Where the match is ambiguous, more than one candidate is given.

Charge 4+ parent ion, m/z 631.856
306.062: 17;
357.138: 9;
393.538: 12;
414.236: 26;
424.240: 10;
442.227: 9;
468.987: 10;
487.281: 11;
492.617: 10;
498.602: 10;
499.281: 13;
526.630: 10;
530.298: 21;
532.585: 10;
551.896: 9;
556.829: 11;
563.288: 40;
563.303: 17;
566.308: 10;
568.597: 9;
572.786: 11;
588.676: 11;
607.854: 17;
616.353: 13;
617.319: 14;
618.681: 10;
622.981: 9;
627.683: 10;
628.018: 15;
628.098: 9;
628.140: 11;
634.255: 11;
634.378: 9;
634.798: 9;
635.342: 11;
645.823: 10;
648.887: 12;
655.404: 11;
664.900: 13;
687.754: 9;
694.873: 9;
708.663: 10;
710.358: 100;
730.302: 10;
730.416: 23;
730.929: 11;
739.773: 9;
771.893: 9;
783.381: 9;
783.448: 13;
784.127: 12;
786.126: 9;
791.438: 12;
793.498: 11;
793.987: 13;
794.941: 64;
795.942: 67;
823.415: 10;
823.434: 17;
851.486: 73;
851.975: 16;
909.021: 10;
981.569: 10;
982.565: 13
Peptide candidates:
* MLMPKKNRIAIYELLFKEGVM: 90%
Elemental formula: C116H194N28O28S3; Calculated monoisotopic mass: 2523.3780 Da; Bonds covered: 7 of 20; Observed mass: 2523.395 Da; Order taken from the database: M1-I9, A10-I11, K17-M21
Peak assignments: 414.236 (internal-KEGV), 487.281 (b12+++), 530.298 (b13+++), 556.829 (b9++), 563.288 (y5+), 648.887 (b11++), 710.358 (y6+), 730.416 (b12++), 794.941 (b13++), 823.434 (y7+), 851.486 (b14++), 981.569 (b16++)

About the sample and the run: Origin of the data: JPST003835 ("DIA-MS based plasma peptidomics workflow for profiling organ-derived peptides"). Biological source: Mus musculus. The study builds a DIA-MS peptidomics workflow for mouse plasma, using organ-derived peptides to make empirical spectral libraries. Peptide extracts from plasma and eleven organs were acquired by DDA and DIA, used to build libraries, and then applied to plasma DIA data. The sample: material: pancreas; extract: endogenous peptide extract. Measurement was carried out with no protease digestion. Measured on timsTOF HT.